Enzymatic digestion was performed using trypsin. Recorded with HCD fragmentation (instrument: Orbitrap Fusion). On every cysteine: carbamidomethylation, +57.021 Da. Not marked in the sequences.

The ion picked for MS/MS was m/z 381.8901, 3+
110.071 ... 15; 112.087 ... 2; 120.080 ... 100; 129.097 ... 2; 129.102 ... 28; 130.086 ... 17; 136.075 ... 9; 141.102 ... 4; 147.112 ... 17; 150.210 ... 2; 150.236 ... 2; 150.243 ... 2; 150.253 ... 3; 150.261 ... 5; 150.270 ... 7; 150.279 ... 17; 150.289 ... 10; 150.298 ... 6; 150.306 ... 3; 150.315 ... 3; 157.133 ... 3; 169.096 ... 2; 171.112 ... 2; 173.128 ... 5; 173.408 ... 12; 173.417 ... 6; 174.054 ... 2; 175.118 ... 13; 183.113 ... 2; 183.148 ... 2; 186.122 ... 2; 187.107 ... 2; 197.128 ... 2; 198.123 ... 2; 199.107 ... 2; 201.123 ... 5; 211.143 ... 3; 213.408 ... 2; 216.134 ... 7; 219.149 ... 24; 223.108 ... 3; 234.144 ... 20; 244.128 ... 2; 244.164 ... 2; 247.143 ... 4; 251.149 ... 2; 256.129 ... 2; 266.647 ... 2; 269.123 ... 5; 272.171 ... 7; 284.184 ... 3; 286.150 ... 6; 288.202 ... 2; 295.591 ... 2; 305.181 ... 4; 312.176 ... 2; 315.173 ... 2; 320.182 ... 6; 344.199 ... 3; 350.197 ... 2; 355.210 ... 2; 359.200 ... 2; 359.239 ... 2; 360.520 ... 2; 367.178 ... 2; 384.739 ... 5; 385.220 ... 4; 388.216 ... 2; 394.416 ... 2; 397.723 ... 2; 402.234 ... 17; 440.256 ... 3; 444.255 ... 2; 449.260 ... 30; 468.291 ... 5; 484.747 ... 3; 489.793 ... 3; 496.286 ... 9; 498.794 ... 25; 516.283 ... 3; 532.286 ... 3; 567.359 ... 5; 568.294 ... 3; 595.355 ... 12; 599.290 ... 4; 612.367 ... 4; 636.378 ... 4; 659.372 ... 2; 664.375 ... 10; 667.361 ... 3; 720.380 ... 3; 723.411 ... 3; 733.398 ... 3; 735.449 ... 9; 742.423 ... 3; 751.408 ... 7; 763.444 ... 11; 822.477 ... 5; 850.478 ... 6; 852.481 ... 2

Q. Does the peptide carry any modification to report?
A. Negative.

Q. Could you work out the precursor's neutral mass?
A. Neutral mass: 1142.648 Da; formula: (m/z − 1.00728) × 3.

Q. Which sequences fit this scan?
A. FVERPLPASK
Chance of being right: 99%

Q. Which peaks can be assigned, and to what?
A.
120.08: imm. F
449.26: y(8)^2+
129.10: y(1)-H2O
498.79: y(9)^2+
219.15: a(2)
234.14: y(2)
147.11: y(1)
130.09: y(1)-NH3
402.23: y(4)
496.29: internal-ERPL
216.13: y(2)-H2O
286.15: internal-ER
384.74: y(7)^2+
247.14: b(2)
612.37: y(6)
305.18: y(3)
385.22: internal-VER
141.10: internal-PA-CO
742.42: b(6)
440.26: y(8)-H2O^2+
489.79: y(9)-H2O^2+
211.14: internal-PL
532.29: b(4)
183.15: internal-PL-CO
169.10: internal-PA
256.13: internal-PAS
315.17: b(5)^2+
266.65: b(4)^2+
112.09: imm. R-NH3